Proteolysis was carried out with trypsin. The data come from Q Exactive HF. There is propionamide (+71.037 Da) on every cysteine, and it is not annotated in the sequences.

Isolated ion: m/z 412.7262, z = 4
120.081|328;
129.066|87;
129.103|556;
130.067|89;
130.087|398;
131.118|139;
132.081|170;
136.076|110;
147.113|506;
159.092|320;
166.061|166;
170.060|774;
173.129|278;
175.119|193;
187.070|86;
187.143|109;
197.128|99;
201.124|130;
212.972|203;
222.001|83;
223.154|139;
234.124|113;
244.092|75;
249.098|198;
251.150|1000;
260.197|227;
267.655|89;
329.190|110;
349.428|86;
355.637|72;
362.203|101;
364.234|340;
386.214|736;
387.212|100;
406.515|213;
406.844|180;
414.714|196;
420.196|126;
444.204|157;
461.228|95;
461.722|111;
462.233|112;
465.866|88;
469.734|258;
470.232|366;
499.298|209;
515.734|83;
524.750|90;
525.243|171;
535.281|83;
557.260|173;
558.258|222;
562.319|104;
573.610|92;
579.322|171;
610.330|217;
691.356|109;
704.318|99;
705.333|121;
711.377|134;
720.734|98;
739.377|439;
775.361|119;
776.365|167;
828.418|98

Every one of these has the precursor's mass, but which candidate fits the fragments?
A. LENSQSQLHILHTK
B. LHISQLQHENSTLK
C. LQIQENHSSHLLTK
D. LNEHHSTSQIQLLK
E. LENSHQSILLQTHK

B (LHISQLQHENSTLK). Matched b and y ions stand at 2 for A, 10 for B, 1 for C, 3 for D and 2 for E.

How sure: near certain, 99%
Ions assigned: 129.103 (y1-H2O); 130.087 (y1-NH3); 147.113 (y1); 223.154 (a2); 251.150 (b2); 260.197 (y2); 364.234 (b3); 414.714 (y7^2); 469.734 (y8-H2O^2); 470.232 (y8-NH3^2); 535.281 (y9^2); 562.319 (y5); 579.322 (b5); 691.356 (y6); 828.418 (y7)